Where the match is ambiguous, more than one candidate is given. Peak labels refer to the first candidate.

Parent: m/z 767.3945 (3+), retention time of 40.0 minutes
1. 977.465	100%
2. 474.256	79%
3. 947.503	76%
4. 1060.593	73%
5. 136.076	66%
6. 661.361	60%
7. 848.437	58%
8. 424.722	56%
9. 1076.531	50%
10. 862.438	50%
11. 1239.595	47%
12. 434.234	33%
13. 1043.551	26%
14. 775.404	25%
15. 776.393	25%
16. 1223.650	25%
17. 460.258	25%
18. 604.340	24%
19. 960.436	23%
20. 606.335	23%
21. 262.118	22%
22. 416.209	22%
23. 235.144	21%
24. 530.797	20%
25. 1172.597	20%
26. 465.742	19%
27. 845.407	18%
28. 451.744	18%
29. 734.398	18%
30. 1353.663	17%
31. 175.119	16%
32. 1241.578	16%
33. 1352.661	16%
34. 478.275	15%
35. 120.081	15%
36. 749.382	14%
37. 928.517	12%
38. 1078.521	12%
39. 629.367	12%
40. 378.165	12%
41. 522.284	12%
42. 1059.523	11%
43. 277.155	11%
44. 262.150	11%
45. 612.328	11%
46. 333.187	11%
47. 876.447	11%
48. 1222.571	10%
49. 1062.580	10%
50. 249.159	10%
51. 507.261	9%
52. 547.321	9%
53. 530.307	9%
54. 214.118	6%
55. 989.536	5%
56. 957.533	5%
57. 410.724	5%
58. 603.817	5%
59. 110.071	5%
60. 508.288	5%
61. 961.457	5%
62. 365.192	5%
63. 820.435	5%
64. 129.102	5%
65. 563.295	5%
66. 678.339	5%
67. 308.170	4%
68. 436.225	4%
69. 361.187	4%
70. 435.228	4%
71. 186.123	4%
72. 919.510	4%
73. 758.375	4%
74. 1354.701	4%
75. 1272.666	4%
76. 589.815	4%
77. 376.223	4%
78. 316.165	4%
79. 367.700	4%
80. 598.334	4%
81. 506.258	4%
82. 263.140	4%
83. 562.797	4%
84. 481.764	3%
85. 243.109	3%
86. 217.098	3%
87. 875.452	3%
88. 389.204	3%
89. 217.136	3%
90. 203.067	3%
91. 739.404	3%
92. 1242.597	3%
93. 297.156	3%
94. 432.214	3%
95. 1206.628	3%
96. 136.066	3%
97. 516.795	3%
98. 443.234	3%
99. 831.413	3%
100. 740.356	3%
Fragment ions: y1 +R (175.12); y2 +S (262.15); y3 +A (333.19); y4 +T (434.23); y5 +L (547.32); y6 +G (604.34); y7 +G (661.36); y8 +N (775.40); y9 +S (862.44); y10 +D (977.47); y11 +V (1076.53); y12 +Y (1239.60); b3 +VAH (308.17); b4 +G (365.19); b5 +L (478.28); b6 +Q (606.34); b7 +Q (734.40); b7^2+ (367.70); b8 +N (848.44); b8^2+ (424.72); b9 +V (947.50); b9^2+ (474.26); b10 +L (1060.59); b10^2+ (530.80); b11 +Y (1223.65); b11^2+ (612.33); y3-NH3 (316.17); y8-NH3 (758.38); y9-NH3 (845.41); y10-NH3 (960.44); y12-NH3 (1222.57); b8-NH3 (831.41); b8-NH3^2+ (416.21); b9-NH3^2+ (465.74); b10-NH3 (1043.55); b10-NH3^2+ (522.28); b11-NH3 (1206.63); b11-NH3^2+ (603.82); a8 (820.44); a9 (919.51); internal NV-CO (186.12); internal DS (203.07); internal NV (214.12); internal YV-CO (235.14); internal QN (243.11); internal LY-CO (249.16); internal YV (263.14); internal LY (277.16); internal VLY (376.22); internal YVD (378.17); imm(H) (110.07); imm(Y) (136.08)
Likeliest peptide: VAHGLQQNVLYVDSNGGLTASR as its M+1 isotope (0.90)
Modifications: none; Formula: C98H159N31O33; Monoisotopic mass: 2298.1717 Da; Share of listed intensity explained: 76%; Protein: DNA repair protein RAD51 homolog 4 (RAD51D, O75771); Protein's organism: Homo sapiens

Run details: Sample origin: Homo sapiens. Fragmentation type: HCD.